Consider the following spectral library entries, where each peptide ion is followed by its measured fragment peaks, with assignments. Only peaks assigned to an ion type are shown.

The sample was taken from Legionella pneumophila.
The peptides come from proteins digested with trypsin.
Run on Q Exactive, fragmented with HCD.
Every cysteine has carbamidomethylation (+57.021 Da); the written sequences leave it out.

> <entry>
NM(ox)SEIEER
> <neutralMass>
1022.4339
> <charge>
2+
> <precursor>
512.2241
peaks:
1) mz=102.055, intensity=2, ann=imm. E
2) mz=158.092, intensity=3, ann=y(1)-NH3
3) mz=175.119, intensity=21, ann=y(1)
4) mz=198.087, intensity=11, ann=b(2)-CH4SO
5) mz=235.075, intensity=2, ann=internal M(ox)S
6) mz=245.059, intensity=10, ann=b(2)-NH3
7) mz=262.086, intensity=37, ann=b(2)
8) mz=285.119, intensity=3, ann=b(3)-CH4SO
9) mz=304.161, intensity=36, ann=y(2)
10) mz=331.107, intensity=2, ann=b(3)-H2O
11) mz=349.118, intensity=2, ann=b(3)
12) mz=372.680, intensity=3, ann=y(6)-H2O 2+
13) mz=415.194, intensity=4, ann=y(3)-H2O
14) mz=433.204, intensity=39, ann=y(3)
15) mz=460.150, intensity=2, ann=b(4)-H2O
16) mz=546.288, intensity=43, ann=y(4)
17) mz=657.321, intensity=8, ann=y(5)-H2O
18) mz=675.331, intensity=37, ann=y(5)
19) mz=744.353, intensity=8, ann=y(6)-H2O
20) mz=762.363, intensity=100, ann=y(6)
Estimated confidence: 99%

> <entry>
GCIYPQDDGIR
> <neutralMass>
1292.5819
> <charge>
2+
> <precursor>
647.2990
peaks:
1) mz=101.071, intensity=3, ann=imm. Q
2) mz=133.043, intensity=1, ann=imm. C(cam)
3) mz=136.076, intensity=5, ann=imm. Y
4) mz=175.119, intensity=5, ann=y(1)
5) mz=190.065, intensity=6, ann=a(2)
6) mz=218.059, intensity=71, ann=b(2)
7) mz=226.119, intensity=2, ann=internal PQ
8) mz=246.127, intensity=2, ann=internal CI-CO
9) mz=249.160, intensity=5, ann=internal IY-CO
10) mz=274.122, intensity=1, ann=internal CI
11) mz=277.155, intensity=2, ann=internal IY
12) mz=303.148, intensity=4, ann=a(3)
13) mz=331.143, intensity=35, ann=b(3)
14) mz=341.145, intensity=1, ann=internal PQD
15) mz=345.224, intensity=23, ann=y(3)
16) mz=400.698, intensity=13, ann=y(7) 2+
17) mz=456.172, intensity=2, ann=internal PQDD
18) mz=460.251, intensity=10, ann=y(4)
19) mz=466.212, intensity=3, ann=a(4)
20) mz=482.231, intensity=4, ann=y(8) 2+
21) mz=494.207, intensity=2, ann=b(4)
22) mz=575.278, intensity=4, ann=y(5)
23) mz=703.338, intensity=4, ann=y(6)
24) mz=782.380, intensity=2, ann=y(7)-H2O
25) mz=783.362, intensity=2, ann=y(7)-NH3
26) mz=800.390, intensity=100, ann=y(7)
27) mz=945.442, intensity=1, ann=y(8)-H2O
28) mz=963.454, intensity=33, ann=y(8)
29) mz=1076.538, intensity=12, ann=y(9)
Estimated confidence: 99%